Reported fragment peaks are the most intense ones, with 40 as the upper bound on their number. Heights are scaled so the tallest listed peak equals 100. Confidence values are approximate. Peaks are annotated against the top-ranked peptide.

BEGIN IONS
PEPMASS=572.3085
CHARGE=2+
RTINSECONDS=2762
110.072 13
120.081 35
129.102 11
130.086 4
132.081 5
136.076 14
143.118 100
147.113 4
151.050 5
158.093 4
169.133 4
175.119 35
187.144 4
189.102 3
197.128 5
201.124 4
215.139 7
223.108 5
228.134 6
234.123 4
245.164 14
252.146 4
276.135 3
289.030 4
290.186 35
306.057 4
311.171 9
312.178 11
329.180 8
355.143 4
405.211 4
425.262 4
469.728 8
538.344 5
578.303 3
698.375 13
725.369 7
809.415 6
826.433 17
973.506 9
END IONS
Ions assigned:
175.119  y1 +R
312.178  y2 +H
425.262  y3 +L
538.344  y4 +L
698.375  y5 +C[Carbamidomethyl]
826.433  y6 +Q
973.506  y7 +F
158.093  y1-NH3
809.415  y6-NH3
405.211  y6-NH3(2+)
143.118  a1
290.186  a2
276.135  int FQ
110.072  imm H
120.081  imm F
Possible sequences:
- [Carbamidomethyl]-LFQC[Carbamidomethyl]LLHR | probable
Calculated monoisotopic mass: 1142.6019 Da
Precursor mass error: +0.5 ppm
Share of listed intensity explained: 66%
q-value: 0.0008
Neutral mass: 1142.602 Da

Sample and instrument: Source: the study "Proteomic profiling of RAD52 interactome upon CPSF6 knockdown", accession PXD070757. Derived from Homo sapiens. Sample conditions: strain: HEK293T; material: cells; treatment: RAD52-FLAG bait; extract: anti-FLAG immunoprecipitation. The digestion used trypsin. Which instrument and fragmentation? Q Exactive and HCD.